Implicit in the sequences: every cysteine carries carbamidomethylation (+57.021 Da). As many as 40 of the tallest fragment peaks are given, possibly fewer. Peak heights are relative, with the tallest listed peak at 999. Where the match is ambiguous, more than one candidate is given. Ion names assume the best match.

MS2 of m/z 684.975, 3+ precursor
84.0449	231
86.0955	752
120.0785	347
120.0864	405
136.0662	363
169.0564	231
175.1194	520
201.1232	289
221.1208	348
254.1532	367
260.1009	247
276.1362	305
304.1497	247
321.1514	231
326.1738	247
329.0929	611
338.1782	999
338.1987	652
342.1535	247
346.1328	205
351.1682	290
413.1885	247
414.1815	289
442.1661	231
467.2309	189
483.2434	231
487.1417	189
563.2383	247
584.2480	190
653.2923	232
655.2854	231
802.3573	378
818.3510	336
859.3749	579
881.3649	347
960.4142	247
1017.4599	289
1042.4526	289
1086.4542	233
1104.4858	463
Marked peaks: y1 +R at 175.12, y2 +Y at 338.18, y4 +MD at 584.25, y5 +A at 655.29, y6 +F at 802.36, y7 +G at 859.37, y8 +T at 960.41, y9 +G at 1017.46, y10 +S at 1104.49, y2-NH3 at 321.15, y10-H2O at 1086.45, b3-NH3 at 329.09, b7-H2O at 818.35, int. IS at 201.12, int. GFA at 276.14, E-H2O immonium at 84.04, L/I immonium at 86.10, F immonium at 120.08
Assignment: QGCIETFISGTGFAMDYR
Reliability: confident
Modifications: only the fixed ones | Explained intensity: 53% | Taxon: Escherichia coli | Precursor neutral mass: 2051.903 Da | Order not fixed by the main ion series: Q1-I8, M15-D16

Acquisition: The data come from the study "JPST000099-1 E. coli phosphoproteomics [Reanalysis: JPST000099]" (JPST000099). The material is from Escherichia coli. Sample conditions: extract: phosphopeptide enrichment. Peptides were generated by digestion with trypsin. Instrument = TripleTOF 5600.